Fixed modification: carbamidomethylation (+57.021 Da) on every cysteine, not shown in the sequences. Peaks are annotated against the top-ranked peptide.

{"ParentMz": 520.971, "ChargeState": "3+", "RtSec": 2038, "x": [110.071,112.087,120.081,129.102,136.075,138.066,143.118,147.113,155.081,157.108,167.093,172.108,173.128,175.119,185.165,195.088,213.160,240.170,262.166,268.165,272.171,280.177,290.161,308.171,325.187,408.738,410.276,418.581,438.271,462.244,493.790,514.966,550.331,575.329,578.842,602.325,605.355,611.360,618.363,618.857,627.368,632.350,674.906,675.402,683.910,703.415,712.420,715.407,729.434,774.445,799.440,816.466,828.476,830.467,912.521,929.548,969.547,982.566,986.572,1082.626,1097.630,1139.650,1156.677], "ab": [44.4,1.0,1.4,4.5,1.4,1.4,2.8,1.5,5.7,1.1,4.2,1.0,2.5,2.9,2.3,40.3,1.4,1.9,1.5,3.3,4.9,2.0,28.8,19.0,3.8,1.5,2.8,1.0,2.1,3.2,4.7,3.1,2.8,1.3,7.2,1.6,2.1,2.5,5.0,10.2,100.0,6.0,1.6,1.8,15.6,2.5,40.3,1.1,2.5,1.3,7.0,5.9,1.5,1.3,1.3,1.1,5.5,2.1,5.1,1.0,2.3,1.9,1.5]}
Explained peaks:
175.119,y1 +R
272.171,y2 +P
729.434,y6
816.466,y7 +S
408.738,y7^2
929.548,y8 +L
986.572,y9 +G
493.790,y9^2
550.331,y10^2 +I
1156.677,y11 +G
578.842,y11^2
627.368,y12^2 +P
418.581,y12^3
683.910,y13^2 +L
712.420,y14^2 +G
195.088,b2 +HG
308.171,b3 +L
462.244,b5 +PG
575.329,b6 +I
632.350,b7 +G
157.108,y1-H2O
611.360,y5-NH3
799.440,y7-NH3
912.521,y8-NH3
969.547,y9-NH3
1082.626,y10-NH3
1139.650,y11-NH3
618.363,y12-H2O^2
618.857,y12-NH3^2
674.906,y13-H2O^2
675.402,y13-NH3^2
703.415,y14-H2O^2
290.161,b3-H2O
167.093,a2
280.177,a3
514.966,precursor-H2O^3
155.081,internal-PG
268.165,internal-GLP
325.187,internal-GLPG
438.271,internal-PGIGL
110.071,imm(H)
112.087,imm(R-NH3)
Interpretation: HGLPGIGLSTSLRPR
Confidence: high
PTMs: none; Formula: C68H117N23O19; Explained intensity: 91%; Bonds covered: 11 of 14; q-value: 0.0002; Protein: Ryanodine receptor 2 (RYR2, Q92736); Location: 1746-1760; Precursor neutral mass: 1559.891 Da

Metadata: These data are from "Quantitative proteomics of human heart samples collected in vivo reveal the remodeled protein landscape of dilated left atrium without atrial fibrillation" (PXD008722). This sample is of Homo sapiens origin. The sample: material: right atrium biopsy; clinical group: mitral valve regurgitation; fraction: 6. Enzyme used for proteolysis: trypsin. The instrument in this experiment was Q Exactive; ions were fragmented by HCD.